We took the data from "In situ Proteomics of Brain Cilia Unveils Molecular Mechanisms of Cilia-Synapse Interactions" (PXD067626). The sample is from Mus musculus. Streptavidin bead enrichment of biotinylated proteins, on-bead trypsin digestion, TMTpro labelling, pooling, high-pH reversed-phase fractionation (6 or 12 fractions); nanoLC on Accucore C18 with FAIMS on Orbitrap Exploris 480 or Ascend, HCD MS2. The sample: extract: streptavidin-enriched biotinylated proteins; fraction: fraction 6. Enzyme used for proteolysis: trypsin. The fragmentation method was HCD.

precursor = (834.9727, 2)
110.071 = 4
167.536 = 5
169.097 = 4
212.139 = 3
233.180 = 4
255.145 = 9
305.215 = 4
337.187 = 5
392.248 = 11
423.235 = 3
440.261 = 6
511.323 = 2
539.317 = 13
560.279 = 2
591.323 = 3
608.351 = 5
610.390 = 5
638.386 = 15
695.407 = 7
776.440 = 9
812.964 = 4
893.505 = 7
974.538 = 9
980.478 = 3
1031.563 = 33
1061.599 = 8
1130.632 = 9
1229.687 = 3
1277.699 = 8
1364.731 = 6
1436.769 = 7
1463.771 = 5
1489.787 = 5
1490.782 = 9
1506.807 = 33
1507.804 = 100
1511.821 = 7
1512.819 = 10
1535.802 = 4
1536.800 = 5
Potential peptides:
  [TMTpro]-SFVGPTPAPAPAPR, probability 0.99
Calculated mass: 1667.9320 Da | Mass error: -0.7 ppm | Intensity explained: 45% | Cleavages seen: 7 of 13 | Organism: Mus musculus | Order not shown by the fragments: P5-T6, P7-A8, P9-A10, P11-R14
Marked peaks:
169.097	internal PA
255.145	y2-NH3
305.215	cleaved tag
337.187	internal PAPA
392.248	b1
423.235	y4-NH3
440.261	y4
511.323	a2
539.317	b2
591.323	y6-NH3
608.351	y6
610.390	a3
638.386	b3
695.407	b4
776.440	y8
893.505	b6
974.538	y10
1031.563	y11
1061.599	b8
1130.632	y12
1229.687	b10
1277.699	y13